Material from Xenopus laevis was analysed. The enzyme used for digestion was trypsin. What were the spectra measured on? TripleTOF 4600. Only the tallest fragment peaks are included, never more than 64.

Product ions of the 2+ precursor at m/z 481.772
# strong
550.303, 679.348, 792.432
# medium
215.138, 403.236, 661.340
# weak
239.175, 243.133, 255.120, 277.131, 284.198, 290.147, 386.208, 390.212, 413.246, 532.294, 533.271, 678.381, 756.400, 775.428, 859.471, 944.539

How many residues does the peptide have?
Number of residues: 8.

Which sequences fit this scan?
GLLEFLDR (confident, 99%)

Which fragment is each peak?
* 290.147 = y2
* 403.236 = y3
* 550.303 = y4
* 679.348 = y5
* 792.432 = y6
* 284.198 = b3
* 413.246 = b4
* 386.208 = y3-NH3
* 532.294 = y4-H2O
* 533.271 = y4-NH3
* 661.340 = y5-H2O

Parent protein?
Nuclear pore complex protein Nup155 (nup155.L, Q7ZWL0), residues 710 to 717.

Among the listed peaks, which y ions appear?
y2, y3, y4, y5 and y6.

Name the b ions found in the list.
b3 and b4.